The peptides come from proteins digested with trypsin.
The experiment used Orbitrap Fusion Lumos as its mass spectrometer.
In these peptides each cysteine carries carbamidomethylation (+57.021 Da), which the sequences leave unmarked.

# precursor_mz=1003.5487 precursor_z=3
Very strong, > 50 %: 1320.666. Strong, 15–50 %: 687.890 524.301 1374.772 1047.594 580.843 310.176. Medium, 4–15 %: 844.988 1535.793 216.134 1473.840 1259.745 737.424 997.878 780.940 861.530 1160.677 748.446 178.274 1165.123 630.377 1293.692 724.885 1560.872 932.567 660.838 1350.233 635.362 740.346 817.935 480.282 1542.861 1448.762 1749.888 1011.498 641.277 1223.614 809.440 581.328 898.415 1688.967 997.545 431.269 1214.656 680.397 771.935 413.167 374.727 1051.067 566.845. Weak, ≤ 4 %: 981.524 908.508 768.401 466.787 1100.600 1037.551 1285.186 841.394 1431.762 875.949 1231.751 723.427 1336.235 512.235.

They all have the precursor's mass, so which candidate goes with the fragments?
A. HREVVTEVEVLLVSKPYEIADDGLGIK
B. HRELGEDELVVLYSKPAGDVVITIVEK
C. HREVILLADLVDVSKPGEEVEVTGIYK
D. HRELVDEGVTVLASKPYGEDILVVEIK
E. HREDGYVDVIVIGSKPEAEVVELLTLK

Pick C, HREVILLADLVDVSKPGEEVEVTGIYK. b and y ions with a match: 3 for A, 2 for B, 45 for C, 6 for D and 2 for E.

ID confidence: 0.99
Fragment annotation: 310.176 is y2, 480.282 is y4, 581.328 is y5, 680.397 is y6, 809.440 is y7, 908.508 is y8, 1037.551 is y9, 1223.614 is y11, 1320.666 is y12, 660.838 is y12^2, 1448.762 is y13, 724.885 is y13^2, 1535.793 is y14, 768.401 is y14^2, 817.935 is y15^2, 1749.888 is y16, 981.524 is y18^2, 635.362 is b5, 748.446 is b6, 374.727 is b6^2, 861.530 is b7, 431.269 is b7^2, 932.567 is b8, 466.787 is b8^2, 1047.594 is b9, 524.301 is b9^2, 1160.677 is b10, 580.843 is b10^2, 1259.745 is b11, 630.377 is b11^2, 1374.772 is b12, 687.890 is b12^2, 1473.840 is b13, 737.424 is b13^2, 1560.872 is b14, 780.940 is b14^2, 1688.967 is b15, 844.988 is b15^2, 1051.067 is b19^2, 1100.600 is b20^2, 1165.123 is b21^2, 1214.656 is b22^2, 1293.692 is b24^2, 1350.233 is b25^2, 1431.762 is b26^2, 1542.861 is b14-H2O, 771.935 is b14-H2O^2, 1285.186 is b24-NH3^2, 1231.751 is a11, 997.545 is precursor-H2O^3, 997.878 is precursor-NH3^3, 216.134 is int. SK, 413.167 is int. PGEE, 512.235 is int. PGEEV, 641.277 is int. PGEEVE